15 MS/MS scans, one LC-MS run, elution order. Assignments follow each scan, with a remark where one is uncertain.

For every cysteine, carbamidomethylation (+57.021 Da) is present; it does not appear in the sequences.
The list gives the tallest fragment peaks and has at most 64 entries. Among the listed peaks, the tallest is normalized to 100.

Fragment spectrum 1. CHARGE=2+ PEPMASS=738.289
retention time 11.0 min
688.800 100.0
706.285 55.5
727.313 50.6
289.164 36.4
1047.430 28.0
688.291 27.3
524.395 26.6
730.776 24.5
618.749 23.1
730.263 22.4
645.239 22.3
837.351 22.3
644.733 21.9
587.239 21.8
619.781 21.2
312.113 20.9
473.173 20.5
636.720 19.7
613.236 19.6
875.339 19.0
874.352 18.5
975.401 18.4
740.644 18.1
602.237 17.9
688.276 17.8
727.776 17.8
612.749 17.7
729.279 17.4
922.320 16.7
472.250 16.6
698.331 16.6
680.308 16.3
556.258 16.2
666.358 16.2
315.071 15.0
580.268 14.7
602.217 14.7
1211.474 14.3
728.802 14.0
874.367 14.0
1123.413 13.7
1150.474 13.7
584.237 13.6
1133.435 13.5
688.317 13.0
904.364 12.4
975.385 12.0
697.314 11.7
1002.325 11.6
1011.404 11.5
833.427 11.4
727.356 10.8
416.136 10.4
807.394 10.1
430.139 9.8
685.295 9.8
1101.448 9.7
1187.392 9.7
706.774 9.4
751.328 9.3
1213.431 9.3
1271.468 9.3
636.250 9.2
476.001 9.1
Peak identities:
289.164  y2
430.139  b3
602.217  b5
613.236  y10-CH4SO²⁺
636.720  y10-NH3²⁺
645.239  y10²⁺
706.285  precursor-CH4SO²⁺
727.313  y6
729.279  precursor-H2O²⁺
874.352  y7
975.401  y8
1123.413  b10-CH4SO
1271.468  y10-H2O
Best match: SVY[Phospho]ATM[Oxidation]GDHENR [98%]

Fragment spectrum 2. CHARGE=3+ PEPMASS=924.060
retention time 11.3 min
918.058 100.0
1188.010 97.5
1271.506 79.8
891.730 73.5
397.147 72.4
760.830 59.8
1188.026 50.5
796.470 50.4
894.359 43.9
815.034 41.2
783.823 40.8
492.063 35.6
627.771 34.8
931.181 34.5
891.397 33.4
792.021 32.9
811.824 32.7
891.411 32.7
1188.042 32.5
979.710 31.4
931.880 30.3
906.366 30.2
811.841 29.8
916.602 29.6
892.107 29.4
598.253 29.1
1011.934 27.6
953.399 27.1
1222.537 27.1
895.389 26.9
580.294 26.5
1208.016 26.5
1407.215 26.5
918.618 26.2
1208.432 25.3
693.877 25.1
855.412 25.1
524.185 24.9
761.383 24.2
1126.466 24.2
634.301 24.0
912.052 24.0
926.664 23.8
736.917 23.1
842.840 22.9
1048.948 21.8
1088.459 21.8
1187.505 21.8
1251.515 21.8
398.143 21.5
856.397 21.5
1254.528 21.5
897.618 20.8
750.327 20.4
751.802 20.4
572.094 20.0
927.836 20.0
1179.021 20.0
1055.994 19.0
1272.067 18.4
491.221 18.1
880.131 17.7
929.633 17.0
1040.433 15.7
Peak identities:
397.147  b3
627.771  y12²⁺
750.327  b15-NH3²⁺
751.802  y14-NH3²⁺
891.397  precursor-H3PO4³⁺
891.730  precursor-H3PO4³⁺ iso1
895.389  y8
918.058  precursor-H2O³⁺
1126.466  b23²⁺
1179.021  y24-NH3²⁺
1187.505  y24²⁺
1251.515  b13
1254.528  y12
Best match: TKS[Phospho]PPASSAASADQHSQSGSSSDNTER [35%] / T[Phospho]KSPPASSAASADQHSQSGSSSDNTER [10%] / TKSPPAS[Phospho]SAASADQHSQSGSSSDNTER [5%] / anything else [50%]

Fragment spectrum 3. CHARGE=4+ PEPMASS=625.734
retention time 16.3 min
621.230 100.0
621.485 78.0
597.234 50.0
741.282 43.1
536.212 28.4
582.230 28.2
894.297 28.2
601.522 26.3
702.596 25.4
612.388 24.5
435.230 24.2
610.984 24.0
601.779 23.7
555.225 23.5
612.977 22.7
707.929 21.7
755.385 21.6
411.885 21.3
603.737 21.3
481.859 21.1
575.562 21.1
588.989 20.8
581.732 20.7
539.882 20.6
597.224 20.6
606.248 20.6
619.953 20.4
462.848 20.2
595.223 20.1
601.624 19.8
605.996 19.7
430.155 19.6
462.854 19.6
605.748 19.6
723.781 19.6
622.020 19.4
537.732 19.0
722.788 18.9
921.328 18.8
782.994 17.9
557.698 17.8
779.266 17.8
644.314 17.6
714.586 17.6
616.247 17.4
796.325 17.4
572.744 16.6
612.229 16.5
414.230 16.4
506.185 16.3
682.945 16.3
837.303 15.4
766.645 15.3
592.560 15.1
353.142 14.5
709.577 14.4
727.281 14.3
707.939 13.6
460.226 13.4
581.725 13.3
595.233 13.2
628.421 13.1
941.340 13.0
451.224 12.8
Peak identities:
462.854  y11³⁺
481.859  y12³⁺
536.212  y13³⁺
557.698  b8²⁺
581.732  y9²⁺
582.230  y9²⁺ iso1
595.233  b14³⁺
616.247  y10-H2O²⁺
621.230  precursor-H2O⁴⁺
621.485  precursor-NH3⁴⁺
714.586  b16³⁺
741.282  y17³⁺
779.266  b5
894.297  b6
941.340  b15-NH3²⁺
Best match: DYTY[Phospho]RDYGHSSSRDDY[Phospho]PSR [25%] / DY[Phospho]TYRDYGHSSSRDDY[Phospho]PSR [20%] / DYTYRDY[Phospho]GHSSSRDDY[Phospho]PSR [10%] / anything else [45%]

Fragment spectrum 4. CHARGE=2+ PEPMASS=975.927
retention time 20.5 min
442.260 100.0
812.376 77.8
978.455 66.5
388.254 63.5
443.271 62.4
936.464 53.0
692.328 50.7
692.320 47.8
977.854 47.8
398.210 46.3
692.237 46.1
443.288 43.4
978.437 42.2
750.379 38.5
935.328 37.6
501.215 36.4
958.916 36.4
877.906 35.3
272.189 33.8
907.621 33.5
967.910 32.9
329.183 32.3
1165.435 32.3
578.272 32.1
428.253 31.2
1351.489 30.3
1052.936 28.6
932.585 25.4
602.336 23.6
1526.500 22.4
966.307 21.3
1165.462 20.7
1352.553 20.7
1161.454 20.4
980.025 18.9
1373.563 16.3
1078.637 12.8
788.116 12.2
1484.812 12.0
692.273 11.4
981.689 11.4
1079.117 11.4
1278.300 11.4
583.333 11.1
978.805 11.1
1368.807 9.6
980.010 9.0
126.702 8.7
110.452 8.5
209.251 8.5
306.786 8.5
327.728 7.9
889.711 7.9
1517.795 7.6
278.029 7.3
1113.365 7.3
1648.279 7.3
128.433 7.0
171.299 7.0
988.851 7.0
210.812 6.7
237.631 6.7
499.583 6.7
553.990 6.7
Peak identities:
329.183  b3
442.260  b4
578.272  y5
692.320  y6
935.328  y7
1165.435  y9
1351.489  y11
1373.563  b12
Best match: LSQISAGETEY[Phospho]NTQDSK [90%]

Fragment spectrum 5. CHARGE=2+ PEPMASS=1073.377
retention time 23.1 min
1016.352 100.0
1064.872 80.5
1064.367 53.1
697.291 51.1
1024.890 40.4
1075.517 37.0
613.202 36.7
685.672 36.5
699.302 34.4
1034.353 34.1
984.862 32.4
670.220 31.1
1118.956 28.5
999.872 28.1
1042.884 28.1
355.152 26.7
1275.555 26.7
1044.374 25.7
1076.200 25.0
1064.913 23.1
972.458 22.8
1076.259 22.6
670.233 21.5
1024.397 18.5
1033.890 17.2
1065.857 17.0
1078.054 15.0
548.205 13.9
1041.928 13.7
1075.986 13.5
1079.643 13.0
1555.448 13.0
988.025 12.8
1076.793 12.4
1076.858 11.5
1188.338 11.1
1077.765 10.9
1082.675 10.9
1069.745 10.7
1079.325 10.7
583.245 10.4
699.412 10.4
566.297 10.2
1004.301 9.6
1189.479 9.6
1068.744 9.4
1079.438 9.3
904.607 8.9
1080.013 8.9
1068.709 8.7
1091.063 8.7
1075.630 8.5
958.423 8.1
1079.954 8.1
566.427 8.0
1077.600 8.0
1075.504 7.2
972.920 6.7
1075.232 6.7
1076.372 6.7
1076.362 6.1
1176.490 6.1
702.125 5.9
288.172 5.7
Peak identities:
583.245  y5
613.202  b6
670.220  b7
697.291  y6
958.423  y8
1016.352  y17²⁺
1024.397  precursor-H3PO4²⁺
1024.890  precursor-H3PO4²⁺ iso1
1064.367  precursor-H2O²⁺
1064.872  precursor-NH3²⁺
1176.490  y10
1188.338  b11
Best match: GGHMDDGGY[Phospho]SMNFNM[Oxidation]SSSR [90%]

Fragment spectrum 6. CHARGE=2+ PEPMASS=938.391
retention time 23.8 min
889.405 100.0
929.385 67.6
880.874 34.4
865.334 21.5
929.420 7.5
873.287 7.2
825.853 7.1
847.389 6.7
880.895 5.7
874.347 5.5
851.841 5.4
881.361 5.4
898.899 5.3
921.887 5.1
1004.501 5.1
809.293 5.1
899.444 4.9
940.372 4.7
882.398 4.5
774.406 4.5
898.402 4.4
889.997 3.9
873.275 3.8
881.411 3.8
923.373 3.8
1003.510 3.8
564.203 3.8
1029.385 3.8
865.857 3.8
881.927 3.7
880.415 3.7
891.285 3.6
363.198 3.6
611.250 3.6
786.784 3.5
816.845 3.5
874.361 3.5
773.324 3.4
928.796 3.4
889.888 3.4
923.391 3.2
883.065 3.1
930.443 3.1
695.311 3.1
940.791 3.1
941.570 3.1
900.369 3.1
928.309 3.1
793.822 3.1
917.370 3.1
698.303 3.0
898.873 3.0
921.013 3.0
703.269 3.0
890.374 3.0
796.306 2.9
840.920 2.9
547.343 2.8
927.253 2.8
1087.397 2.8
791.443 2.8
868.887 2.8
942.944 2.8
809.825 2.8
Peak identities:
547.343  y5
793.822  y12-H2O²⁺
847.389  y7
865.334  b13²⁺
873.275  b6
880.874  y13²⁺
889.405  precursor-H3PO4²⁺
929.385  precursor-H2O²⁺
1003.510  y8
1029.385  b7
Best match: DRENY[Phospho]DRGY[Phospho]SSLLK [80%] / DRENY[Phospho]DRGYSS[Phospho]LLK [5%] / anything else [15%]

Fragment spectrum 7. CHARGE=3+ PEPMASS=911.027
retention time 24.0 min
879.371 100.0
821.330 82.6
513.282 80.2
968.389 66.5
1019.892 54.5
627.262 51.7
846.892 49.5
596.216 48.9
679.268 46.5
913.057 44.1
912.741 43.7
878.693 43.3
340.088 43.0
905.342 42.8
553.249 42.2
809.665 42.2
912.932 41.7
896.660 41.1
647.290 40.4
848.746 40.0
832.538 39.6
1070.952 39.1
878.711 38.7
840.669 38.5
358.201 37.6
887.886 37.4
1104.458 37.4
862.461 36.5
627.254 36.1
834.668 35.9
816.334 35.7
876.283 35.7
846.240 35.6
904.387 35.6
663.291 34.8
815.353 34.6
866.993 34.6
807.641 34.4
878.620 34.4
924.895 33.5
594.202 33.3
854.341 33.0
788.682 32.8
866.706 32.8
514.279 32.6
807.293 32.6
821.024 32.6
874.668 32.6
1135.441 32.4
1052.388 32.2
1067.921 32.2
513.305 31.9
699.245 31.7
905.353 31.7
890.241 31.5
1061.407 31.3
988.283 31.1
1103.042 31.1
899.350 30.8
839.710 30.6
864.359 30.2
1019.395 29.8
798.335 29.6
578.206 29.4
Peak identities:
513.282  y5
905.353  precursor-NH3³⁺
1019.395  b20²⁺
1019.892  b20²⁺ iso1
1135.441  y21-H2O²⁺
Best match: ATSPSSSVSGDFDDGHHS[Phospho]VST[Phospho]PGPSR [15%] / ATSPSSSVSGDFDDGHHSVS[Phospho]T[Phospho]PGPSR [5%] / ATSPSSSVSGDFDDGHHS[Phospho]VS[Phospho]TPGPSR [5%] / ATS[Phospho]PSSSVSGDFDDGHHS[Phospho]VSTPGPSR [5%] / anything else [70%]

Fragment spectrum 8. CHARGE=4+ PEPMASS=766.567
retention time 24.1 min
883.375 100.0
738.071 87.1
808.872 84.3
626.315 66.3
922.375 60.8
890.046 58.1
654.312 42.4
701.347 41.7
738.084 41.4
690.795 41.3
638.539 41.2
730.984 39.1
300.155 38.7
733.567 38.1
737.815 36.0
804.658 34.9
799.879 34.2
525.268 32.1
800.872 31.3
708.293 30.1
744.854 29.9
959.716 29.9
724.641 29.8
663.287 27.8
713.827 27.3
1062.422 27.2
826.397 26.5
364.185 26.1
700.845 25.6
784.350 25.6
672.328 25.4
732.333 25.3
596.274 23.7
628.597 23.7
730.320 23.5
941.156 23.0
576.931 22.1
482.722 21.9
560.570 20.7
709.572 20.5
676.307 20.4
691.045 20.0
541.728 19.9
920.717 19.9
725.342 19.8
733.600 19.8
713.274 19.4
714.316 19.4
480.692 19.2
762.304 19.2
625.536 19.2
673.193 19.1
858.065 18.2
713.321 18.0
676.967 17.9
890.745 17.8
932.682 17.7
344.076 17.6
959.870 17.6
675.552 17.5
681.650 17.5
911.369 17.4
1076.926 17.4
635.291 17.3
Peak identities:
300.155  b3
525.268  b6
626.315  y5
654.312  b7
672.328  y12²⁺
700.845  y13²⁺
701.347  y13²⁺ iso1
725.342  b8
762.304  precursor-NH3⁴⁺
784.350  y14²⁺
799.879  y15-H3PO4²⁺
826.397  b9
1062.422  b11-H2O
Best match: VAEPGAEATSS[Phospho]TGEES[Phospho]GSEHPPAVPMHNK [25%] / VAEPGAEATS[Phospho]STGEES[Phospho]GSEHPPAVPMHNK [20%] / VAEPGAEATS[Phospho]S[Phospho]TGEESGSEHPPAVPMHNK [15%] / VAEPGAEATSST[Phospho]GEES[Phospho]GSEHPPAVPMHNK [10%] / anything else [30%]

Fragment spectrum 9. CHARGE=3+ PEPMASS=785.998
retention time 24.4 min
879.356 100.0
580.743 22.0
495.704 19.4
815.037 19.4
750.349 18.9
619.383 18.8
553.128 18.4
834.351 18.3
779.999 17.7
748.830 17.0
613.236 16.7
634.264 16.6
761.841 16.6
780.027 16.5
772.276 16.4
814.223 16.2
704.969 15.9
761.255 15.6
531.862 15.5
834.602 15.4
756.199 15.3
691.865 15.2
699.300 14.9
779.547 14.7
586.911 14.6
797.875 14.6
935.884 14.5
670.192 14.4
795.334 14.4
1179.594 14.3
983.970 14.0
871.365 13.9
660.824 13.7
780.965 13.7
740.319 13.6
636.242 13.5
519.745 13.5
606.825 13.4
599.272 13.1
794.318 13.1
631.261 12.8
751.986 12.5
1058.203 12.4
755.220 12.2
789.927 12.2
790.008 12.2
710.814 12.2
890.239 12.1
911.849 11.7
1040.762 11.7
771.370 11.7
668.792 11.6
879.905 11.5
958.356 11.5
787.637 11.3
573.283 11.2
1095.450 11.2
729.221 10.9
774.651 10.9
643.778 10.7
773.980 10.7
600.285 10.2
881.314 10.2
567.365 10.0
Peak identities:
580.743  y11²⁺
599.272  b5
631.261  y12²⁺
779.999  precursor-H2O³⁺
879.356  y16²⁺
935.884  y17²⁺
1095.450  b9
Best match: DQQNLPY[Phospho]GVTPAS[Phospho]PSGHSQGR [25%] / DQQNLPY[Phospho]GVTPASPSGHS[Phospho]QGR [15%] / DQQNLPY[Phospho]GVTPASPS[Phospho]GHSQGR [15%] / anything else [45%]

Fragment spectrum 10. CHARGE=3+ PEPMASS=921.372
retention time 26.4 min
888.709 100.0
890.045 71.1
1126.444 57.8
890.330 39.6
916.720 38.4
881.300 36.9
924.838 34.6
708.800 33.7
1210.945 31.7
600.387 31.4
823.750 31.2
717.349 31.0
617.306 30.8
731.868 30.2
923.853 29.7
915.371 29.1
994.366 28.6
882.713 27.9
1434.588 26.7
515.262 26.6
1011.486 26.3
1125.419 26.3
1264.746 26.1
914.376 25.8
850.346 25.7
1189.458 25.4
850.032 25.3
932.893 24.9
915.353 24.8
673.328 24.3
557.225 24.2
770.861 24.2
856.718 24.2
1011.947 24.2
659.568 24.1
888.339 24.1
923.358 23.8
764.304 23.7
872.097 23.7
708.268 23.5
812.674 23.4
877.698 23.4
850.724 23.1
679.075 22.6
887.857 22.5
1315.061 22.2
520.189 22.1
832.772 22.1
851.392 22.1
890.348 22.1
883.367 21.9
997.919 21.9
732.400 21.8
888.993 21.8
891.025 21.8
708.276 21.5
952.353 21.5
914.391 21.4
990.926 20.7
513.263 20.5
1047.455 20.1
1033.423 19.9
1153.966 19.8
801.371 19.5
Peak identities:
513.263  b4
673.328  y7
708.268  y14²⁺
708.800  b13-H3PO4²⁺
888.709  precursor-H3PO4³⁺
915.353  b17-NH3²⁺
915.371  precursor-H2O³⁺
923.853  b17²⁺
1047.455  y10
1125.419  y22²⁺
Best match: RQPMPS[Phospho]PSEGSLS[Phospho]SGGMDQGSDAPAR [20%] / RQPMPS[Phospho]PSEGSLSS[Phospho]GGMDQGSDAPAR [15%] / RQPMPS[Phospho]PSEGS[Phospho]LSSGGMDQGSDAPAR [10%] / RQPMPSPS[Phospho]EGSLS[Phospho]SGGMDQGSDAPAR [10%] / anything else [45%]

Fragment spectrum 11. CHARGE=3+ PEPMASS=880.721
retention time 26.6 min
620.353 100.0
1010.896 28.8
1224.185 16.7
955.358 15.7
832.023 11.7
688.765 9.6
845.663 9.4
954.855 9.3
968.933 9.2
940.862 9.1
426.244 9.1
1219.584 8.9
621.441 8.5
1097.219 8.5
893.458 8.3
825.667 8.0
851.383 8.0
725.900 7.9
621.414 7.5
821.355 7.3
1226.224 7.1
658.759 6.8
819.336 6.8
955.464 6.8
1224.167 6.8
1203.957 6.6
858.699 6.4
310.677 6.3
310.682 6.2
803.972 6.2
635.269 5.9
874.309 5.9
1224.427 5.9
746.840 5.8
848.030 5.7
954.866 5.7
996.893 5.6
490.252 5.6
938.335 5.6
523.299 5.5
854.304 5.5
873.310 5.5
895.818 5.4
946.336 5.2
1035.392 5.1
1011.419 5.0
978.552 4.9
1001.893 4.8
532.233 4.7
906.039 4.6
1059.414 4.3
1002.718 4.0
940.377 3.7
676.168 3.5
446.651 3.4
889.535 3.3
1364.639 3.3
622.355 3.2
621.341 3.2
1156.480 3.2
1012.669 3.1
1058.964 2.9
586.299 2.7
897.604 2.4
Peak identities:
310.677  y6²⁺
426.244  y4
523.299  y5
620.353  y6
658.759  b13-H2O²⁺
819.336  b8
889.535  y9
895.818  b17-H2O²⁺
968.933  y18²⁺
1001.893  b19-H2O²⁺
1010.896  b19²⁺
1035.392  b10
1059.414  b20²⁺
1156.480  b22²⁺
1219.584  y11
Best match: HAASYSSDSENQGSY[Phospho]SGVIPPPPGR [80%] / HAASYSSDSENQGSYS[Phospho]GVIPPPPGR [5%]

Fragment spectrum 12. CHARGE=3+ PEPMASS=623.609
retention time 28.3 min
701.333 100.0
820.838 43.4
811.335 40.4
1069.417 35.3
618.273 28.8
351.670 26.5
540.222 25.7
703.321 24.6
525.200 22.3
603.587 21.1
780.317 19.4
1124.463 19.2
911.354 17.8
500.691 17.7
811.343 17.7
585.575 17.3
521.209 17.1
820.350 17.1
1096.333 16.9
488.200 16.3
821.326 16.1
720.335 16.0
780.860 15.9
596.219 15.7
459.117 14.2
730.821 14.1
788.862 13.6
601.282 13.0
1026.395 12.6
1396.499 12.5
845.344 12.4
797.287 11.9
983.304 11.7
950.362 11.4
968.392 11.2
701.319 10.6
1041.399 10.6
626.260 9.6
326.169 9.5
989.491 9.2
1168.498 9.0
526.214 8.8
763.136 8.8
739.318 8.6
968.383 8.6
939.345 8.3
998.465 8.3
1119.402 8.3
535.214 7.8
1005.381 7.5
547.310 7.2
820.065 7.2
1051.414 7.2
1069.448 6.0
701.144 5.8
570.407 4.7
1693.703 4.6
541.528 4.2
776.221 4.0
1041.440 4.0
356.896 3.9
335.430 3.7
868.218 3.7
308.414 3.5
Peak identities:
526.214  b9-H2O²⁺
535.214  b9²⁺
626.260  b11-H2O²⁺
701.333  y5
811.335  y13-H2O²⁺
820.350  y13²⁺
950.362  b8-H2O
968.383  b8
998.465  y8-H2O
1041.440  a9
1051.414  b9-H2O
1069.417  b9
1168.498  b10
Best match: TKPPEGY[Phospho]DTVTLY[Phospho]PK [85%] / anything else [15%]

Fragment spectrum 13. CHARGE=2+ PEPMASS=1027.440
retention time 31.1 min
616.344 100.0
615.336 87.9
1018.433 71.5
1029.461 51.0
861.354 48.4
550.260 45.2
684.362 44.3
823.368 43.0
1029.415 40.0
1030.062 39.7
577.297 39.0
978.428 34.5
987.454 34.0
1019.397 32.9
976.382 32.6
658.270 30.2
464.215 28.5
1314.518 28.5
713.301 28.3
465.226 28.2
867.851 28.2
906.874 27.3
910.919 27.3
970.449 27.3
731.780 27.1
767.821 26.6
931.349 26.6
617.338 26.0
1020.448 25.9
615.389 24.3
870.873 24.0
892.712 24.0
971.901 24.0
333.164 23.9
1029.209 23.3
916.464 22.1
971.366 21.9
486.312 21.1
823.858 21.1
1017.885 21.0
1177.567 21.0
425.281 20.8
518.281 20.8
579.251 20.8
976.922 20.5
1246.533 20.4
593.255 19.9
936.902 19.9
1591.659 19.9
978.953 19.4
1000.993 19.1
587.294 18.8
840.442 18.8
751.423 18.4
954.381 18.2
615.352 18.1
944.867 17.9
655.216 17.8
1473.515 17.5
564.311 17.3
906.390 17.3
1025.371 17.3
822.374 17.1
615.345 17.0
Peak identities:
464.215  y4
577.297  y5
767.821  y12²⁺
861.354  b13²⁺
906.390  y14²⁺
954.381  b15²⁺
1018.433  precursor-H2O²⁺
1314.518  b10
Best match: LEYNYNS[Phospho]HNVYIMADK [60%] / LEYNY[Phospho]NSHNVYIMADK [25%] / anything else [15%]

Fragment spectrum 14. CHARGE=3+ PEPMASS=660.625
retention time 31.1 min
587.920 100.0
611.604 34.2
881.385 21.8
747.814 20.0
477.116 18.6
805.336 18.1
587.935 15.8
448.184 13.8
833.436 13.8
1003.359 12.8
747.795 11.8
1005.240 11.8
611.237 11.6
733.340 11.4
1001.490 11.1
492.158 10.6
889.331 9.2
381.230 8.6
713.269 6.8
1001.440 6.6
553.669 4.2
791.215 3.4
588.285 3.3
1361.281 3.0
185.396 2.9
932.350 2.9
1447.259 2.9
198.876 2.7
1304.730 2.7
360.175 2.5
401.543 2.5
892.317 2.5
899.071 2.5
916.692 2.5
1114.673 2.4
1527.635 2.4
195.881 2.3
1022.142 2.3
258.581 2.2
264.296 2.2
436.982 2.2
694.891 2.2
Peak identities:
587.920  y15³⁺
611.604  y16³⁺
733.340  b7
747.795  y12²⁺
881.385  y15²⁺
Best match: FAPGLSCVTY[Phospho]AGDKEER [45%] / FAPGLSCVT[Phospho]YAGDKEER [5%] / FAPGLS[Phospho]CVTYAGDKEER [5%] / anything else [45%]

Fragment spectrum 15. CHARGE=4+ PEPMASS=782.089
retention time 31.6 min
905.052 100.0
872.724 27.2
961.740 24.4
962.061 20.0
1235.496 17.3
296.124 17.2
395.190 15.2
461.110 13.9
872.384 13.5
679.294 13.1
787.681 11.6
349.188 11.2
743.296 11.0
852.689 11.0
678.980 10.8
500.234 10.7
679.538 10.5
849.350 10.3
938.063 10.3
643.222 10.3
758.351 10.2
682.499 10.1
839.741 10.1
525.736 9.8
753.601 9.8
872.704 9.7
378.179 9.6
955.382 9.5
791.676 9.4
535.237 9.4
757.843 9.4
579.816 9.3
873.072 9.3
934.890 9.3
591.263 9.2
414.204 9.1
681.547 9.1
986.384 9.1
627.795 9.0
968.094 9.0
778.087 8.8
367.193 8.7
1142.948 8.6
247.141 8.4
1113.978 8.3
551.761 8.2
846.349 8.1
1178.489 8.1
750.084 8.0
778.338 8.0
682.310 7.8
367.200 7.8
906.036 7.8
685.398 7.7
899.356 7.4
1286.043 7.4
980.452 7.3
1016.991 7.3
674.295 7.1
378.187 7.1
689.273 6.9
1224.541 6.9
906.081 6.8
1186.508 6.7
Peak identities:
296.124  b3-H2O
395.190  b4-H2O
872.704  y23³⁺
905.052  y24³⁺
934.890  y15²⁺
938.063  y25³⁺
980.452  b10-H2O
1113.978  y19²⁺
Best match: EPSVPASCAVSATYERS[Phospho]PS[Phospho]PAHLPDDPK [25%] / EPSVPASCAVSATY[Phospho]ERSPS[Phospho]PAHLPDDPK [15%] / EPSVPASCAVSATY[Phospho]ERS[Phospho]PSPAHLPDDPK [15%] / anything else [45%]

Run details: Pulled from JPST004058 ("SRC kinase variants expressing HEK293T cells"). Organism of origin: Homo sapiens. Sample details: strain: HEK293T; material: cell lysate; extract: TiO2 phosphopeptide enrichment. Protease for the digest: trypsin.